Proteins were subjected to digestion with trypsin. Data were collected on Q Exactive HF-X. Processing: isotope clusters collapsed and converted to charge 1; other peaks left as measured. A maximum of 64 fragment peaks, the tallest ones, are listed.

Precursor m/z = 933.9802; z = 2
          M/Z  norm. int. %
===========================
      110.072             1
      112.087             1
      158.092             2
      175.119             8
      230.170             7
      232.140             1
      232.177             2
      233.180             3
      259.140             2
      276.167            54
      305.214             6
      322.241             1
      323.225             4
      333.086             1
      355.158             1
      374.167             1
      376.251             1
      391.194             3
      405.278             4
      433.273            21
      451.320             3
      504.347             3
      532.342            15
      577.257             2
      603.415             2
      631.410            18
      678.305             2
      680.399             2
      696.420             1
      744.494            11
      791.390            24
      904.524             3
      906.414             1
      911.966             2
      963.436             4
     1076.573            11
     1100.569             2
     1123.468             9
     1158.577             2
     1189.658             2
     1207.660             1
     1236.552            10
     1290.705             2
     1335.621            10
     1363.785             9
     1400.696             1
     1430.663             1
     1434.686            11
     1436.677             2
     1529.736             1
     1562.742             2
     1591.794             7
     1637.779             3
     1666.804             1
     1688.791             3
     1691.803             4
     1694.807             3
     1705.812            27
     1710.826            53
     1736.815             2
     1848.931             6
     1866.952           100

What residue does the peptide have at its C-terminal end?
R, that is, arginine.

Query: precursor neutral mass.
The calculation (m/z − 1.00728) × 2 returns 1865.946 Da.

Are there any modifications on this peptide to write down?
Yes, namely a TMTpro tag on the N-terminus and carbamidomethylation on C5.

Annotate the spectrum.
112.09 imm R-NH3, 158.09 y1-NH3, 175.12 y1, 259.14 y2-NH3, 276.17 y2, 305.21 intact tag, 333.09 int. C(cam)GD, 374.17 y3-NH3, 391.19 y3, 405.28 a1, 433.27 b1, 504.35 a2, 532.34 b2, 577.26 y5, 603.42 a3, 631.41 b3, 678.31 y6, 744.49 b4, 791.39 y7, 904.52 b5, 906.41 y8, 963.44 y9, 1076.57 b7, 1123.47 y10, 1189.66 b8, 1236.55 y11, 1290.71 b9, 1335.62 y12, 1434.69 y13, 1591.79 b12, 1866.95 prec

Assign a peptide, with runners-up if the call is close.
1) (tmtpro)-QVVIC(cam)GDLTGEDTR	99%

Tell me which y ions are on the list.
y1, y2, y3, y5, y6, y7, y8, y9, y10, y11, y12 and y13.

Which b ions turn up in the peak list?
b1, b2, b3, b4, b5, b7, b8, b9 and b12.